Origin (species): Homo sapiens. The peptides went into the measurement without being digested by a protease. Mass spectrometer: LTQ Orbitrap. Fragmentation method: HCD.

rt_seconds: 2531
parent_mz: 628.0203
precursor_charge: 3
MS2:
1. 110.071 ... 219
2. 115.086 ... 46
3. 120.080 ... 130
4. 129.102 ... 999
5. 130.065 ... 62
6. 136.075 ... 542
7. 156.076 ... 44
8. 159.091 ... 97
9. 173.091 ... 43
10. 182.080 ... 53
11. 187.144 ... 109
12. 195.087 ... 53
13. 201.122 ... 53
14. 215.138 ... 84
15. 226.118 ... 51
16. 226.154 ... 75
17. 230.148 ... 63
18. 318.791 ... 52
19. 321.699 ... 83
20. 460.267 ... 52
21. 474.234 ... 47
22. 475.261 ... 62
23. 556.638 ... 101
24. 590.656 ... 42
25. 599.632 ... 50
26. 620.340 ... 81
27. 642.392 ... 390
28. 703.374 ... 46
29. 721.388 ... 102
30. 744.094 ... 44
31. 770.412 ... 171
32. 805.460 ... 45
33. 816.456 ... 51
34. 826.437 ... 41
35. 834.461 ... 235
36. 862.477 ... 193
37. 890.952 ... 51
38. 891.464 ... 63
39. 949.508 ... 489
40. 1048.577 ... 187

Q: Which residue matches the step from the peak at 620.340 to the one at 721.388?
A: The observed gap, 101.048, agrees with the residue mass of threonine (T), 101.048.

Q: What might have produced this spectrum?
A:
  LTKGGYTLVSGYPKRLE - 99%

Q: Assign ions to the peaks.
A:
mz,ion
136.075,imm Y
187.144,a2
215.138,b2
226.154,int PK
230.148,int TK
321.699,y5++
475.261,y8++
556.638,y15+++
620.340,b6
642.392,y5
703.374,b7-H2O
721.388,b7
770.412,y14++
805.460,y6
816.456,b8-H2O
862.477,y7
949.508,y8
1048.577,y9